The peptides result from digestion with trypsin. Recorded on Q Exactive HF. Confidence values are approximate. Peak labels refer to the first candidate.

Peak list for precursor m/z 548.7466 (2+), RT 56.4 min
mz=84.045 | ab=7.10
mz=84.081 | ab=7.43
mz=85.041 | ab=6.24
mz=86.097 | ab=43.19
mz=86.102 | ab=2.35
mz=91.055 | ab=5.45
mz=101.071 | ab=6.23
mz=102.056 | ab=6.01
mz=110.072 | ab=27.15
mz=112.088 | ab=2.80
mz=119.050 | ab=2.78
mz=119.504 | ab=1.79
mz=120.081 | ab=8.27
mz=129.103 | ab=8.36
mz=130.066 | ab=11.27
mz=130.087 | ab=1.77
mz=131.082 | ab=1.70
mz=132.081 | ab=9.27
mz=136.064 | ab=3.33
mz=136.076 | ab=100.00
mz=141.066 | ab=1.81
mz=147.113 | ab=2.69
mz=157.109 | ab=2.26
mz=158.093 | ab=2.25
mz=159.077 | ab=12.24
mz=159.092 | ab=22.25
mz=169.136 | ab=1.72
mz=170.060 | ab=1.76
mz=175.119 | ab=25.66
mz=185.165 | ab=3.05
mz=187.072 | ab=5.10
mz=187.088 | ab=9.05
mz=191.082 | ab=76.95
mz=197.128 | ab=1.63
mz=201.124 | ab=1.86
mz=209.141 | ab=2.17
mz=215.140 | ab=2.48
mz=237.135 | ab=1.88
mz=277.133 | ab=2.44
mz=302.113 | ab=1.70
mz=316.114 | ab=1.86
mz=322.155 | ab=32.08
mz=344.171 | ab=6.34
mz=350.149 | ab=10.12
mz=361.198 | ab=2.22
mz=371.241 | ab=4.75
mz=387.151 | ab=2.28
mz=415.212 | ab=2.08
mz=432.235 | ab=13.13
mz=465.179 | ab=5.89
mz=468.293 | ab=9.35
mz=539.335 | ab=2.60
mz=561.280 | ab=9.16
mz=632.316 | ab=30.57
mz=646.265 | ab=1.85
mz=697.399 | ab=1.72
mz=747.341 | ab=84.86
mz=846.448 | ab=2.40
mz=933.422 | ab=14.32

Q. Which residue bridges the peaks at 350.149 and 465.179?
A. Taking the difference yields 115.030, in agreement with aspartate (D), residue mass 115.027.

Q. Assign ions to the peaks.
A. 175.12 y1, 361.20 y2, 432.24 y3, 561.28 y4, 632.32 y5, 747.34 y6, 933.42 y7, 350.15 b2, 465.18 b3, 157.11 y1-H2O, 158.09 y1-NH3, 344.17 y2-NH3, 415.21 y3-NH3, 322.16 a2, 159.08 DA-CO internal, 187.07 DA internal, 302.11 WD internal, 316.11 DAE internal, 387.15 DAEA internal, 84.05 immonium E-H2O, 102.06 immonium E, 112.09 immonium R-NH3, 136.08 immonium Y, 159.09 immonium W

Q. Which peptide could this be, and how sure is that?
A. YWDAEAWR - 99%

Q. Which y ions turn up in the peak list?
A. y1, y2, y3, y4, y5, y6 and y7.

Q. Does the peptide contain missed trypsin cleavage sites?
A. Missed sites: 0.

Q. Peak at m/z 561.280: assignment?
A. At m/z 561.280 the ion is y4, which denotes the last 4 residues (EAWR), charge 1+.

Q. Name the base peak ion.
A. m/z 136.076 is labelled immonium Y, which refers to the immonium ion of tyrosine.